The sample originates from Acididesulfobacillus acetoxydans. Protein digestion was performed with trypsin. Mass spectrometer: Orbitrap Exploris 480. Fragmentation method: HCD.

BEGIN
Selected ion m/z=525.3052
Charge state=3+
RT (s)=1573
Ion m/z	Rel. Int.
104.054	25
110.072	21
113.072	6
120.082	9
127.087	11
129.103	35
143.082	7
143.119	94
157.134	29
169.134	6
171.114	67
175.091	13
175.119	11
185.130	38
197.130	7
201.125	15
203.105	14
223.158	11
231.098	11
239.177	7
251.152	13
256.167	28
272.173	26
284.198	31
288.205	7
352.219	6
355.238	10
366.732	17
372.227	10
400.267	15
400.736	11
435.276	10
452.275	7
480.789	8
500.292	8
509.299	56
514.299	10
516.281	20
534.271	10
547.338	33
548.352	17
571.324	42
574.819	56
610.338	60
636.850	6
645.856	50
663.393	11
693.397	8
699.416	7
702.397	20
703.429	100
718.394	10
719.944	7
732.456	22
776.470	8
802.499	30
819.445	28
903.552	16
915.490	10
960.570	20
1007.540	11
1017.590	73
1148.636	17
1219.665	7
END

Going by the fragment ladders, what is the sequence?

Precursor neutral mass is 1572.894 Da (m/z 525.3052, charge state 3+).

For the y series, read from the C-terminus and start from water plus a proton (19.018):
y1 175.119: +156.101 = R
y2 272.173: +97.054 = P
y3 400.267: +128.094 = K
y4 547.338: +147.071 = F
y? 703.429: +156.091 = a gap consistent with R, or G + V
y? 802.499: +99.070 = V
y? 903.552: +101.053 = T
y? 960.570: +57.018 = G
y? 1017.590: +57.020 = G
y? 1148.636: +131.046 = M
y? 1219.665: +71.029 = A
Step from the final y ion to the whole peptide (MH+): 354.24 = a stretch of undetermined residues

b ladder as read from the N-terminus, with a proton (1.007) as the base:
b2 171.114: +170.107 = a gap consistent with A + V, or G + L/I
b3 284.198: +113.084 = L/I
b4 355.238: +71.040 = A

Putting the steps together: <gap 170.107>LAAMGGTV<gap 156.091>FKPR. This is not a full sequence. Read L as L or I.

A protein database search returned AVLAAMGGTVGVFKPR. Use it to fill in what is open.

The gap of 170.107 is AV, calculated 170.106.
The gap of 156.091 is GV, calculated 156.090.
The peptide's calculated mass is 1572.881 Da.

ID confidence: firm, 99%
Identified fragments:
immonium M: 104.054
immonium F: 120.082
internal AA: 143.082
a2: 143.119
internal LA-CO: 157.134
b2: 171.114
y1: 175.119
internal LA: 185.130
internal TV: 201.125
internal LAA: 256.167
y2: 272.173
b3: 284.198
y6^2: 352.219
b4: 355.238
y3: 400.267
y8^2: 452.275
y9^2: 480.789
y10-H2O^2: 500.292
y10^2: 509.299
y4: 547.338
y11^2: 574.819
y12^2: 610.338
y13-H2O^2: 636.850
y13^2: 645.856
y14-H2O^2: 693.397
y14^2: 702.397
y6: 703.429
y7: 802.499
y8: 903.552
y9: 960.570
y10: 1017.590
y11: 1148.636
y12: 1219.665
Apparently also in the isolation window: HLALILDTKGPEIR, charge 3, m/z 525.98; its peaks: b2 251.152, y2 288.205, b4 435.276, y4 514.299, y5 571.324, y6 699.416, b7 776.470, y8 915.490